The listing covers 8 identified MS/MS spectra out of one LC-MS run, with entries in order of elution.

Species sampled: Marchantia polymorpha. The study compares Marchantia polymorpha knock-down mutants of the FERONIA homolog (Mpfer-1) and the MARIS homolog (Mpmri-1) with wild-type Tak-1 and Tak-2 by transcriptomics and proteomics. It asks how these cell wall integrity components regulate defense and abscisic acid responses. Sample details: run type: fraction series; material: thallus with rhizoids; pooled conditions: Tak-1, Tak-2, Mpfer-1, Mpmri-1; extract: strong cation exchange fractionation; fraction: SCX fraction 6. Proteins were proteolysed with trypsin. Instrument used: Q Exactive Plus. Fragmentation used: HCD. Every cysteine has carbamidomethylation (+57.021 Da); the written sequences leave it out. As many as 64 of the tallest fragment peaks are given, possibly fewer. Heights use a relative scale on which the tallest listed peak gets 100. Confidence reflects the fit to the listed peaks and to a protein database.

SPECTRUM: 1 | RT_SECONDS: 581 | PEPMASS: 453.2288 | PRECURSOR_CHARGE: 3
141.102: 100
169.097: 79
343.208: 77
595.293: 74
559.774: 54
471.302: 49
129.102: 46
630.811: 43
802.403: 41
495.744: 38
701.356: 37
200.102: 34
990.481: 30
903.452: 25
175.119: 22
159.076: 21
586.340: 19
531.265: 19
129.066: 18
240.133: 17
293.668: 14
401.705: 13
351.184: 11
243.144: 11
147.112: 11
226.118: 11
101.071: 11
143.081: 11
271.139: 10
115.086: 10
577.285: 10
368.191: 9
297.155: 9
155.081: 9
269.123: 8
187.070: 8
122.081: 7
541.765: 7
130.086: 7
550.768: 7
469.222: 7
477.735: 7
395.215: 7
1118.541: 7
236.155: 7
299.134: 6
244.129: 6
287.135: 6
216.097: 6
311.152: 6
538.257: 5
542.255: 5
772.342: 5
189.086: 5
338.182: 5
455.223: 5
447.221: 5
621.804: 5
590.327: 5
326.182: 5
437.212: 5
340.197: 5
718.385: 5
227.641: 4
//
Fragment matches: 175.119 -> y1 +R | 343.208 -> y3 +PA | 471.302 -> y4 +K | 236.155 -> y4++ | 293.668 -> y5++ +D | 701.356 -> y6 +D | 351.184 -> y6++ | 802.403 -> y7 +T | 401.705 -> y7++ | 903.452 -> y8 +T | 990.481 -> y9 +S | 495.744 -> y9++ | 531.265 -> y10++ +A | 1118.541 -> y11 +G | 559.774 -> y11++ | 595.293 -> y12++ +A | 630.811 -> y13++ +A | 169.097 -> b2 +PA | 240.133 -> b3 +A | 297.155 -> b4 +G | 368.191 -> b5 +A | 455.223 -> b6 +S | 772.342 -> b9 +TTD | 326.182 -> y3-NH3 | 227.641 -> y4-NH3++ | 550.768 -> y11-H2O++ | 621.804 -> y13-H2O++ | 437.212 -> b6-H2O | 538.257 -> b7-H2O | 141.102 -> a2 | 340.197 -> a5 | 447.221 -> prec-H2O+++ | 101.071 -> int. AG-CO | 115.086 -> int. AA-CO | 129.066 -> int. AG | 143.081 -> int. AA | 159.076 -> int. AS | 189.086 -> int. ST | 200.102 -> int. AAG | 216.097 -> int. GAS | 244.129 -> int. DK | 271.139 -> int. AAGA | 287.135 -> int. AGAS
Best match: PAAGASTTDDKPAR
ID confidence: secure
Could also be: none in contention
Error: +0.9 ppm; Share of listed intensity explained: 82%; Source protein: Translation initiation factor IF-2, chloroplastic (AXG93_2189s1110, A0A176WQT9)

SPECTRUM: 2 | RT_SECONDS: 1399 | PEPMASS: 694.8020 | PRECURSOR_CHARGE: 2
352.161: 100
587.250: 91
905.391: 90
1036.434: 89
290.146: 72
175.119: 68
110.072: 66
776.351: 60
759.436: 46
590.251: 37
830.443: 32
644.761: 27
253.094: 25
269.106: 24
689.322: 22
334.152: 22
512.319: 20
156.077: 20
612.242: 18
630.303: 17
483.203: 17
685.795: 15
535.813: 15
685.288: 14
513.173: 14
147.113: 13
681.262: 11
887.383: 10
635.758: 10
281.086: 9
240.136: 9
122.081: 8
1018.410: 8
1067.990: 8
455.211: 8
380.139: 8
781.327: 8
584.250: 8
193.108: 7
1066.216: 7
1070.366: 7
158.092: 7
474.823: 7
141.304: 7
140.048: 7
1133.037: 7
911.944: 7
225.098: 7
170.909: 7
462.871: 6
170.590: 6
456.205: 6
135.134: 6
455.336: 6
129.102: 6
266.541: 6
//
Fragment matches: 175.119 -> y1 +R | 290.146 -> y2 +D | 590.251 -> y5 +GQD | 689.322 -> y6 +V | 776.351 -> y7 +S | 905.391 -> y8 +E | 1036.434 -> y9 +M | 587.250 -> y10++ +H | 644.761 -> y11++ +D | 352.161 -> b3 +VDH | 483.203 -> b4 +M | 612.242 -> b5 +E | 158.092 -> y1-NH3 | 887.383 -> y8-H2O | 635.758 -> y11-H2O++ | 334.152 -> b3-H2O | 681.262 -> b6-H2O | 584.250 -> a5 | 685.288 -> prec-H2O++ | 225.098 -> int. DH-CO | 253.094 -> int. DH | 269.106 -> int. HM | 513.173 -> int. DHME | 110.072 -> imm(H) | 685.795 -> prec-H2O++ isotope
Best match: VDHMESVGQDDR selected as M+1
ID confidence: secure
Could also be: none in contention
Share of listed intensity explained: 73%; Source protein: J domain-containing protein (AXG93_2189s1230, A0A176WQV3)

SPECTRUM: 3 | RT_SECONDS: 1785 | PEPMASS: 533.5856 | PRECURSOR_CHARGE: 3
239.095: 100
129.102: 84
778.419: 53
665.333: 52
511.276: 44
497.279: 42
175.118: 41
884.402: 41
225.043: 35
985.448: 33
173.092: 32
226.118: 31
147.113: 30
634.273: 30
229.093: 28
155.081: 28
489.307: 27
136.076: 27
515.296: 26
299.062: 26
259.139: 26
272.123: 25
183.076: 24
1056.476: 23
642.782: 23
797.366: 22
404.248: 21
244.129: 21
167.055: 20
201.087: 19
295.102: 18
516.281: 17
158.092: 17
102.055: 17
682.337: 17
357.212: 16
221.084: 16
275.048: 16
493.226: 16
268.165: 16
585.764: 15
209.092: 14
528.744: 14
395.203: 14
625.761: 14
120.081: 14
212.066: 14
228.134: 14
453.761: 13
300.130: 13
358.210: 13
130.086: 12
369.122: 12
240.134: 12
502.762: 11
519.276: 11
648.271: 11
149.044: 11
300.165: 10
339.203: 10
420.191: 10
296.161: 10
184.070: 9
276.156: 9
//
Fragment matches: 147.113 -> y1 +K | 276.156 -> y2 +E | 404.248 -> y3 +K | 519.276 -> y4 +D | 682.337 -> y5 +Y | 797.366 -> y6 +D | 884.402 -> y7 +S | 985.448 -> y8 +T | 493.226 -> y8++ | 1056.476 -> y9 +A | 528.744 -> y9++ | 585.764 -> y10++ +N | 642.782 -> y11++ +N | 201.087 -> b2 +EA | 129.102 -> y1-H2O | 130.086 -> y1-NH3 | 634.273 -> y11-NH3++ | 183.076 -> b2-H2O | 296.161 -> b3-H2O | 102.055 -> a1 | 173.092 -> a2 | 300.130 -> int. NNA | 136.076 -> imm(Y)
Best match: EAINNATSDYDKEK selected as M+1
ID confidence: secure
Could also be: none in contention
Share of listed intensity explained: 36%

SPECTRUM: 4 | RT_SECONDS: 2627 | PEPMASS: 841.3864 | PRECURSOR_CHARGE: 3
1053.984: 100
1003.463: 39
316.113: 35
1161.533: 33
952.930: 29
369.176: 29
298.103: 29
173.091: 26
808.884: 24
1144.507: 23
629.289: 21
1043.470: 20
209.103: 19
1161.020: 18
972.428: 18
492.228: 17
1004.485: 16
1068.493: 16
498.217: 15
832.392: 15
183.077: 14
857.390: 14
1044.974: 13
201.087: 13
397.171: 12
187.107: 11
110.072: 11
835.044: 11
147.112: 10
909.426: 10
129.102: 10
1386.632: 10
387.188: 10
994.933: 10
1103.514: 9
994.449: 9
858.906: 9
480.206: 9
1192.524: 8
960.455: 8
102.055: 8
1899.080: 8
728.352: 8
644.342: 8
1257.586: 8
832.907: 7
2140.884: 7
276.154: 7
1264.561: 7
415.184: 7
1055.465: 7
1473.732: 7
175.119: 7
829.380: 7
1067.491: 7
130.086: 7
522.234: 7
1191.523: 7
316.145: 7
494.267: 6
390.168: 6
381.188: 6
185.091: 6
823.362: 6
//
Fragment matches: 147.112 -> y1 +K | 276.154 -> y2 +E | 492.228 -> y4 +SE | 629.289 -> y5 +H | 728.352 -> y6 +V | 857.390 -> y7 +E | 972.428 -> y8 +D | 1043.470 -> y9 +A | 522.234 -> y9++ | 1144.507 -> y10 +T | 1257.586 -> y11 +L | 1386.632 -> y12 +E | 858.906 -> y15++ +SDK | 909.426 -> y16++ +T | 952.930 -> y17++ +S | 1003.463 -> y18++ +T | 1053.984 -> y19++ +T | 1103.514 -> y20++ +V | 1161.020 -> y21++ +D | 201.087 -> b2 +EA | 316.113 -> b3 +D | 415.184 -> b4 +V | 1264.561 -> b12 | 129.102 -> y1-H2O | 130.086 -> y1-NH3 | 387.188 -> y3-H2O | 994.449 -> y18-H2O++ | 994.933 -> y18-NH3++ | 1044.974 -> y19-H2O++ | 183.077 -> b2-H2O | 298.103 -> b3-H2O | 397.171 -> b4-H2O | 498.217 -> b5-H2O | 102.055 -> a1 | 173.091 -> a2 | 835.044 -> prec-H2O+++ | 110.072 -> imm(H)
Best match: EADVTTSTSDKELTADEVHSEEK selected as M+1
ID confidence: secure
Could also be: none in contention
Share of listed intensity explained: 68%; Source protein: Uncharacterized protein (MARPO_0081s0068, A0A2R6WKH0)

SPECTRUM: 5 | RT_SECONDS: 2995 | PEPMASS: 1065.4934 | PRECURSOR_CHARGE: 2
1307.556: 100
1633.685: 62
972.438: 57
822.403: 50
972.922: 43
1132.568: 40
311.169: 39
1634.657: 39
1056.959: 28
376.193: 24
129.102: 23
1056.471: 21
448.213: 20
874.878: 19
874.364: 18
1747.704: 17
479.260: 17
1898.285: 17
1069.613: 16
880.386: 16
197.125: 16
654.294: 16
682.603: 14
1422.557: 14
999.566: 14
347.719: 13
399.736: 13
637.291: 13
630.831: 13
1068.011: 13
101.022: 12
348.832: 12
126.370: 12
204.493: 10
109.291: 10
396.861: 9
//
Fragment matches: 376.193 -> y4 | 654.294 -> y6 +MF | 880.386 -> y8 +PE | 1307.556 -> y12 | 1422.557 -> y13 +D | 1633.685 -> y15 +PN | 1747.704 -> y16 +N | 874.364 -> y16++ | 972.438 -> y18++ +PV | 822.403 -> b8 | 479.260 -> b5-NH3 | 1056.471 -> prec-NH3++ | 197.125 -> int. PV | 311.169 -> int. PVN | 637.291 -> int. PVNPND
Best match: GKPVNPNDPSENPEMFGGSR selected as M+1
ID confidence: probable
Could also be: none in contention
Share of listed intensity explained: 55%

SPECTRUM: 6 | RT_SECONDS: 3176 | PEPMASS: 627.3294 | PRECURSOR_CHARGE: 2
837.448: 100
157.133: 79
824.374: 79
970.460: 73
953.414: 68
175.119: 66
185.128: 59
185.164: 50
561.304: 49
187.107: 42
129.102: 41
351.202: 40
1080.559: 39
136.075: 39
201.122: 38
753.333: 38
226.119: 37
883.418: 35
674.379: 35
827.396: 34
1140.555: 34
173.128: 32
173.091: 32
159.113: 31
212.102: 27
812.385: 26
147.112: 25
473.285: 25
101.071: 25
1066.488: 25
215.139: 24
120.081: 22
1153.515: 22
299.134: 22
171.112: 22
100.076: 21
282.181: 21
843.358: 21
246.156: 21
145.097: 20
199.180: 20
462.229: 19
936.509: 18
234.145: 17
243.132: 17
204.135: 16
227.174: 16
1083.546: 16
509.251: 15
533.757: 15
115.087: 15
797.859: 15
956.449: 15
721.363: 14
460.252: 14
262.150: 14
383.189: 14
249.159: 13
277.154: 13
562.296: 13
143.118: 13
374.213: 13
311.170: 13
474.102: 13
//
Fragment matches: 175.119 -> y1 +R | 262.150 -> y2 +S | 462.229 -> y4 +AE | 561.304 -> y5 +V | 674.379 -> y6 +I | 837.448 -> y7 +Y | 936.509 -> y8 +V | 1080.559 -> y10 +GS | 173.091 -> b2 +AT | 460.252 -> y8-NH3++ | 212.102 -> b3-H2O | 299.134 -> b4-H2O | 145.097 -> a2 | 136.075 -> imm(Y)
Best match: ATGSVYIVAESR selected as M+1
ID confidence: secure
Could also be: none in contention
Share of listed intensity explained: 26%

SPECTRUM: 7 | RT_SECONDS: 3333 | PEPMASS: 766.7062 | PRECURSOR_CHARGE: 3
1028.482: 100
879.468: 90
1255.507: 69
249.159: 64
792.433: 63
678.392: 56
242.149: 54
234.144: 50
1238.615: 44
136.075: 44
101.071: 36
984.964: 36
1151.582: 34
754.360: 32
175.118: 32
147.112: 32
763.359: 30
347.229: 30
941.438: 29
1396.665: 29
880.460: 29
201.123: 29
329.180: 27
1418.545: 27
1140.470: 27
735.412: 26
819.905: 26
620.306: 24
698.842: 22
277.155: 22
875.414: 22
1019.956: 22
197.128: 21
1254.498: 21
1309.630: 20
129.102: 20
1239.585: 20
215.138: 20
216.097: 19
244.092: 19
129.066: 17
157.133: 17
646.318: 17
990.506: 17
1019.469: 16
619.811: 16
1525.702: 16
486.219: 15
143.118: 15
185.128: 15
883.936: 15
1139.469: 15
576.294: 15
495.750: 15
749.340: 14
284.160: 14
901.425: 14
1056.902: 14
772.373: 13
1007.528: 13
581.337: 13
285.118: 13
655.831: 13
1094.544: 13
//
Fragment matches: 147.112 -> y1 +K | 234.144 -> y2 +S | 347.229 -> y3 +L | 581.337 -> y5 +PH | 678.392 -> y6 +P | 735.412 -> y7 +G | 792.433 -> y8 +G | 879.468 -> y9 +S | 1007.528 -> y10 +Q | 1094.544 -> y11 +S | 1151.582 -> y12 +G | 576.294 -> y12++ | 1238.615 -> y13 +S | 619.811 -> y13++ | 1309.630 -> y14 +A | 1396.665 -> y15 +S | 698.842 -> y15++ | 1525.702 -> y16 +E | 763.359 -> y16++ | 819.905 -> y17++ +L | 883.936 -> y18++ +Q | 941.438 -> y19++ +D | 984.964 -> y20++ +S | 1028.482 -> y21++ +S | 129.066 -> b2 +AG | 242.149 -> b3 +L | 329.180 -> b4 +S | 772.373 -> b8 | 901.425 -> b9 +E | 129.102 -> y1-H2O | 990.506 -> y10-NH3 | 495.750 -> y10-NH3++ | 646.318 -> y14-H2O++ | 875.414 -> y18-NH3++ | 1019.469 -> y21-H2O++ | 1019.956 -> y21-NH3++ | 754.360 -> b8-H2O | 101.071 -> a2 | 201.123 -> int. LS | 216.097 -> int. SQ | 244.092 -> int. DQ | 486.219 -> int. DQLE
Best match: AGLSSDQLESASGSQSGGPPHLSK selected as M+1
ID confidence: secure
Could also be: none in contention
Share of listed intensity explained: 69%

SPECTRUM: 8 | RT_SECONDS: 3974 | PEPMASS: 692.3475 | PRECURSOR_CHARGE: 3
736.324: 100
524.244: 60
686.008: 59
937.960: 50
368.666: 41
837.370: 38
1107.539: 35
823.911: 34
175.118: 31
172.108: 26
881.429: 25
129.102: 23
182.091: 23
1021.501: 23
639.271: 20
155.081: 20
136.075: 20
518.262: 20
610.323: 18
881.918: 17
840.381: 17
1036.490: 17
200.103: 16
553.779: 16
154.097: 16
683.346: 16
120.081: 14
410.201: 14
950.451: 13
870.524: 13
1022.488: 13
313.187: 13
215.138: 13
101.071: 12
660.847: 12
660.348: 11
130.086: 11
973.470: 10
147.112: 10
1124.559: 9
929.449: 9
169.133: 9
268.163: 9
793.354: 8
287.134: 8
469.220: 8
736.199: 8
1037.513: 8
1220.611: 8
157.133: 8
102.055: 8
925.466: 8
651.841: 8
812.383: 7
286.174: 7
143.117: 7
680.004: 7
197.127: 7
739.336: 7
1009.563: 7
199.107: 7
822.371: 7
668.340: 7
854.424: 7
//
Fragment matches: 175.118 -> y1 +R | 524.244 -> y4 +YGE | 639.271 -> y5 +D | 736.324 -> y6 +P | 368.666 -> y6++ | 837.370 -> y7 +T | 950.451 -> y8 +L | 1021.501 -> y9 +A | 823.911 -> y15++ | 881.429 -> y16++ +D | 937.960 -> y17++ +L | 973.470 -> y18++ +A | 200.103 -> b2 +QA | 313.187 -> b3 +L | 1124.559 -> b11 | 287.134 -> y2-NH3 | 929.449 -> y17-NH3++ | 182.091 -> b2-H2O | 410.201 -> b4-H2O | 739.336 -> b7-NH3 | 840.381 -> b8-NH3 | 469.220 -> b9-NH3++ | 1036.490 -> b10-NH3 | 518.262 -> b10-H2O++ | 1107.539 -> b11-NH3 | 553.779 -> b11-H2O++ | 1220.611 -> b12-NH3 | 610.323 -> b12-H2O++ | 660.847 -> b13-H2O++ | 101.071 -> a1 | 172.108 -> a2 | 686.008 -> prec-H2O+++ | 1037.513 -> prec++ | 169.133 -> int. PV-CO | 197.127 -> int. PV | 199.107 -> int. TP | 215.138 -> int. LT | 268.163 -> int. PVA | 286.174 -> int. ALT | 102.055 -> imm(E) | 136.075 -> imm(Y)
Best match: QALDGDRTPVALTPDYGER selected as M+1
ID confidence: secure
Could also be: none in contention
Share of listed intensity explained: 78%